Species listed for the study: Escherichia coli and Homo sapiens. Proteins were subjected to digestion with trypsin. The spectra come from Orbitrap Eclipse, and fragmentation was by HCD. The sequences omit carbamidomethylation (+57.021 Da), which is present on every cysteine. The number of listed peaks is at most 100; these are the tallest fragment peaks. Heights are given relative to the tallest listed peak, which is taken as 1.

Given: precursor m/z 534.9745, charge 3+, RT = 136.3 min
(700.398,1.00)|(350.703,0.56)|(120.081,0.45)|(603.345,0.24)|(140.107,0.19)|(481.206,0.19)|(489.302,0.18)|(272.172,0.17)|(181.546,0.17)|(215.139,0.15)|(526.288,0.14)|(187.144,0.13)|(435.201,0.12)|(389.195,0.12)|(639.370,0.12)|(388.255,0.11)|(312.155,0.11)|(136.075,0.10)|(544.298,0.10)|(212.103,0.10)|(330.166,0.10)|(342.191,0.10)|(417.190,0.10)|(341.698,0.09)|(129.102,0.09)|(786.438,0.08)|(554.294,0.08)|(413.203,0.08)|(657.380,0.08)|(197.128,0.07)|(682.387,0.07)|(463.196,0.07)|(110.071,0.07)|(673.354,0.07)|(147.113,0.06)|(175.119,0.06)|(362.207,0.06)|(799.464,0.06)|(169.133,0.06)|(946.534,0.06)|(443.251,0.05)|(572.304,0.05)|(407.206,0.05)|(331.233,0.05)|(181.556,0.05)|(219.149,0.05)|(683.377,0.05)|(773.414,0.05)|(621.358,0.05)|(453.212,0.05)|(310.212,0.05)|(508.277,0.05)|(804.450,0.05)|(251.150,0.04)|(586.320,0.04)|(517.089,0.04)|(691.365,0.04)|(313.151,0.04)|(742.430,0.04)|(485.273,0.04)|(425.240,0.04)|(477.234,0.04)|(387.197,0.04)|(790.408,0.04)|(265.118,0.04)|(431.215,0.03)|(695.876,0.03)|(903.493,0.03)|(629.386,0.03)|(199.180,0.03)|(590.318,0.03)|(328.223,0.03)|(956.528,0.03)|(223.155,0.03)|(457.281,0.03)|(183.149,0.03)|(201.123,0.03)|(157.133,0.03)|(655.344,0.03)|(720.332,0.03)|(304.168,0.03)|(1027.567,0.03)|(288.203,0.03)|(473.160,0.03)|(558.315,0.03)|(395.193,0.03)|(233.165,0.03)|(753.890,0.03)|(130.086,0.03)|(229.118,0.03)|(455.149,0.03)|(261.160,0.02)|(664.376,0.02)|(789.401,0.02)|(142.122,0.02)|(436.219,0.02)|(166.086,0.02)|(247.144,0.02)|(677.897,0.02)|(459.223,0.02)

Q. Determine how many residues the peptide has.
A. 14 residues long.

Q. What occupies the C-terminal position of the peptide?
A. The residue is lysine (K).

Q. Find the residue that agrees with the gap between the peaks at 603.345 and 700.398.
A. Spacing 97.053 -> proline (P), residue mass 97.053.

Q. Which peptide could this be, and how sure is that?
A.
  LTLDTIFVPNTGK(+56.03)K - strong, 90%

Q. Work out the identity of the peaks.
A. 120.081 immonium F; 129.102 y1-H2O; 130.086 y1-NH3; 147.113 y1; 187.144 a2; 197.128 b2-H2O; 201.123 LD-CO internal; 212.103 PN internal; 215.139 b2; 219.149 FV-CO internal; 229.118 LD internal; 233.165 IF-CO internal; 247.144 FV internal; 261.160 IF internal; 310.212 b3-H2O; 312.155 TLD-H2O internal; 313.151 PNT internal; 328.223 b3; 330.166 TLD internal; 331.233 y2; 341.698 y6-H2O^2; 342.191 y6-NH3^2; 350.703 y6^2; 362.207 TIF internal; 388.255 y3; 425.240 b4-H2O; 431.215 TLDT internal; 443.251 b4; 457.281 IFVP internal; 477.234 DTIF internal; 489.302 y4; 526.288 b5-H2O; 544.298 b5; 554.294 PNTGK(+56.03) internal; 586.320 y5-NH3; 603.345 y5; 629.386 a6; 639.370 b6-H2O; 657.380 b6; 682.387 y6-H2O; 683.377 y6-NH3; 700.398 y6; 786.438 b7-H2O; 799.464 y7; 804.450 b7; 946.534 y8